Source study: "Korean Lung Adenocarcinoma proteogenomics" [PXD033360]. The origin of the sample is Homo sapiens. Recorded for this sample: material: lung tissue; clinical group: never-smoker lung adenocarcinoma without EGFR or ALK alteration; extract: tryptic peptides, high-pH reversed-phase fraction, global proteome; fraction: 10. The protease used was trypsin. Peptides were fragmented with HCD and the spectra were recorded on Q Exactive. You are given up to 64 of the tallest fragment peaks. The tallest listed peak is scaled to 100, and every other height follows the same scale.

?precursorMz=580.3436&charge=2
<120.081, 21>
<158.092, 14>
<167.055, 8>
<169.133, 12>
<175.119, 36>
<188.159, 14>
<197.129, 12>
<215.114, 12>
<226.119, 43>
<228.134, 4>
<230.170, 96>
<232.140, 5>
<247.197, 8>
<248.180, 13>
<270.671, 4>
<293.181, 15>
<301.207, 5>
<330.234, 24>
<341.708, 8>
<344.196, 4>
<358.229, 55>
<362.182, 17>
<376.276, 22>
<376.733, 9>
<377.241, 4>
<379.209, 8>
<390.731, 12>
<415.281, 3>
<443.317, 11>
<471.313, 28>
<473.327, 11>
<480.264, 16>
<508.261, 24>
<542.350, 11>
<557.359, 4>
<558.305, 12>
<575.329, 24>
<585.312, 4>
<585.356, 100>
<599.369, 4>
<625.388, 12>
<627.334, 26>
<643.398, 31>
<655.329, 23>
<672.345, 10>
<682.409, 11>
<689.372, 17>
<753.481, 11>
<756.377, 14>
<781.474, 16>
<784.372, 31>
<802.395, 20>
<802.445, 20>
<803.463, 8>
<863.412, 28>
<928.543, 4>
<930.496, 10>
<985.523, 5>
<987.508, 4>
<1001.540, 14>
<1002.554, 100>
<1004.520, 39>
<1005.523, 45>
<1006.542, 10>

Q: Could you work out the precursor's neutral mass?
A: The calculation (m/z − 1.00728) × 2 returns 1158.673 Da.

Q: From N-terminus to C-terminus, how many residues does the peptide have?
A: Peptide length = 8 residues.

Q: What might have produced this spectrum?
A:
1. (+229.16)-QLNPVFGR (prob. 0.99)

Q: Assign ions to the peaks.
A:
ion	m/z
y1	175.12
y2	232.14
y3	379.21
y5	575.33
y6	689.37
b1	358.23
b2	471.31
b3	585.36
b4	682.41
b5	781.47
b6	928.54
y1-NH3	158.09
y2-NH3	215.11
y3-NH3	362.18
y5-NH3	558.31
y6-NH3	672.35
a1	330.23
a2	443.32
a3	557.36
a5	753.48
internal-PVF	344.20
immonium F	120.08
tag ion	230.17

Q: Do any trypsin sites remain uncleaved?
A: Missed sites: 0.

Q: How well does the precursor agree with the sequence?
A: Since the calculated m/z is 580.3429, the error works out to +1.2 ppm.

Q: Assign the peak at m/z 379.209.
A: The m/z 379.209 peak is y3, meaning the last 3 residues (FGR), charge 1+.

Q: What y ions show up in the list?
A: y1, y2, y3, y5 and y6.